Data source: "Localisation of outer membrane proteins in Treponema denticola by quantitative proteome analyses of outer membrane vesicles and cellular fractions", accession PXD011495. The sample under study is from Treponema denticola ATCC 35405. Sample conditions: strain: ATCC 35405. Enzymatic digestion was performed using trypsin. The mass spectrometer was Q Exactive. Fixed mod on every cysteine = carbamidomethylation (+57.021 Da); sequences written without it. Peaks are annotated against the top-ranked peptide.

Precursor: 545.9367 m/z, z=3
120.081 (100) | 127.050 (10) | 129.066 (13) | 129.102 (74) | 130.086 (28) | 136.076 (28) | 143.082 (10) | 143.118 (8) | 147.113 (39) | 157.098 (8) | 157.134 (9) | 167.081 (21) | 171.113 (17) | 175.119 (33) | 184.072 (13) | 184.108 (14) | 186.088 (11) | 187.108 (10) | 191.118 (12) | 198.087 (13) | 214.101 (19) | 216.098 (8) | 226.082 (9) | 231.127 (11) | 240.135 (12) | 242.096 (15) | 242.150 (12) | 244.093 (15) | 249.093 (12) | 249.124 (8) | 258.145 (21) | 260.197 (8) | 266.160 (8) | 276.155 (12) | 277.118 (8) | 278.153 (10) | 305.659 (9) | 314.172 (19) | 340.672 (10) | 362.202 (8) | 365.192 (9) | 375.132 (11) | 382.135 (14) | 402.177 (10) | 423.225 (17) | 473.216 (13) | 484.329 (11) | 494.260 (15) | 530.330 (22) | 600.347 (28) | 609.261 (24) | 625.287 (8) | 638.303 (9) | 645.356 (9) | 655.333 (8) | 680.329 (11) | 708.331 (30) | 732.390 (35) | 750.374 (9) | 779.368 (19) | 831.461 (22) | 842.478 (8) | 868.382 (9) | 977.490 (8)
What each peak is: 120.081 (immonium F) | 129.102 (y1-H2O) | 130.086 (y1-NH3) | 147.113 (y1) | 258.145 (y2-H2O) | 266.160 (b2) | 276.155 (y2) | 375.132 (int. NEM) | 423.225 (y3) | 494.260 (y4) | 638.303 (b5-NH3) | 655.333 (b5) | 868.382 (y7)
Candidates: {"KHQNFLNEMAFEK": 0.99}
Mods: none
Monoisotopic mass: 1634.7875 Da
Cleavages seen: 7 of 12
Taxon: Treponema denticola
Observed mass: 1634.788 Da
Order not fixed by the main ion series: K1-H2, Q3-F5, N7-M9